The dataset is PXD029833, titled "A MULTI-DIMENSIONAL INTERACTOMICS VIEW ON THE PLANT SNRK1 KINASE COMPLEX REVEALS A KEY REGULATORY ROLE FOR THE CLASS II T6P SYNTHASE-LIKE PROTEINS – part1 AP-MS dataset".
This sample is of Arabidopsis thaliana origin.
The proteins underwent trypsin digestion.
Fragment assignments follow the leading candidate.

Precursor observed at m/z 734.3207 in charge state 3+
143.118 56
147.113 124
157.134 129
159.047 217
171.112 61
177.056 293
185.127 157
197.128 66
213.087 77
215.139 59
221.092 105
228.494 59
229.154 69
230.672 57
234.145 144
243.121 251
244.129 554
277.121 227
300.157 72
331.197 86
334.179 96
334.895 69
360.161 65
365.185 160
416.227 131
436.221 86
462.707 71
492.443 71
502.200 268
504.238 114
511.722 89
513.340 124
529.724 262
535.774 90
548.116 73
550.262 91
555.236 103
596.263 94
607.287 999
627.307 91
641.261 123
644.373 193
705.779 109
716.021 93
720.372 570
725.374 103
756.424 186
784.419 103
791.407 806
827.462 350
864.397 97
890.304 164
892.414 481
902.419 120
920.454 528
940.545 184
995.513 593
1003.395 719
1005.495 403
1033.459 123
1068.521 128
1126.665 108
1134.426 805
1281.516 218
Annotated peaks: 143.118 [a2], 147.113 [y1], 157.134 [int AI-CO], 171.112 [b2], 185.127 [int AI], 234.145 [y2], 277.121 [int FE], 365.185 [y3], 436.221 [y4], 502.200 [b9²⁺], 550.262 [y5], 607.287 [y6], 641.261 [b11²⁺], 705.779 [b12²⁺], 720.372 [y7], 791.407 [y8], 920.454 [y9], 1003.395 [b9], 1134.426 [b10], 1281.516 [b11]
ID: IGDDRSDEDMFEAIGNAMSK (near certain)
PTMs: none
Molecular formula: C89H141N25O36S2
Intensity explained: 48%
Species: Arabidopsis thaliana
Neutral mass: 2199.940 Da